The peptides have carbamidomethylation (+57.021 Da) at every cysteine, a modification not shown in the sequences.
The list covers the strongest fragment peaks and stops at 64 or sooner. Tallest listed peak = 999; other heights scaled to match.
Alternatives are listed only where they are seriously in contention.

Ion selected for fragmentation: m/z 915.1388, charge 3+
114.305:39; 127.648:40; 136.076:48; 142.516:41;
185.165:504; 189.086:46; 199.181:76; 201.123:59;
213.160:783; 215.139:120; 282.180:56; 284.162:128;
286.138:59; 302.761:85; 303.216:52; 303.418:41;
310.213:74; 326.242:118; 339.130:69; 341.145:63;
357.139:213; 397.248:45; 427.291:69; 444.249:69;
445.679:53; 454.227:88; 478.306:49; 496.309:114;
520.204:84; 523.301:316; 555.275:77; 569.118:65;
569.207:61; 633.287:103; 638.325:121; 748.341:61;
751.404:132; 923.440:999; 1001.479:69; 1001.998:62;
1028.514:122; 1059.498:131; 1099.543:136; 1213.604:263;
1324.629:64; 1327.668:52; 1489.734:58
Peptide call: VLLTSIDGVPGSDYINANYIDGYRK (confident, 99%)
Modified residues: none; Calculated monoisotopic mass: 2742.3865 Da; Precursor error: +3.0 ppm; Share of listed intensity explained: 74%; Bond coverage: 13 of 24; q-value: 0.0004; Measured neutral mass: 2742.395 Da; Stretches of unproven order: V1-L2, S5-D7, G8-V9, P10-D13, Y14-I15, N18-Y19, G22-Y23, R24-K25
Matched peaks: 136.08 [immonium Y], 185.17 [a(2)], 189.09 [internal-TS], 201.12 [internal-SI], 213.16 [b(2)], 215.14 [internal-LT], 286.14 [internal-IDG], 303.22 [y(2)], 326.24 [b(3)], 357.14 [internal-PGSD], 427.29 [b(4)], 496.31 [b(5)-H2O], 520.20 [internal-PGSDY], 523.30 [y(4)], 633.29 [internal-PGSDYI], 638.33 [y(5)], 751.40 [y(6)], 923.44 [y(16)²⁺], 1001.48 [y(18)²⁺], 1028.51 [y(8)], 1099.54 [y(9)], 1213.60 [y(10)], 1489.73 [y(12)]

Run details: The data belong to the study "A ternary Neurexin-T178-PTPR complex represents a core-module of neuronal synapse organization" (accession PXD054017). The study covers Mus musculus and Rattus norvegicus. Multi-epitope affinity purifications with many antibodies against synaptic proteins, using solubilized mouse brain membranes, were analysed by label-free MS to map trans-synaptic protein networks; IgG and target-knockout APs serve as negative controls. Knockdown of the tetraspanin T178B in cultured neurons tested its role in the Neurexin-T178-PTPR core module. Enzyme used for proteolysis: trypsin.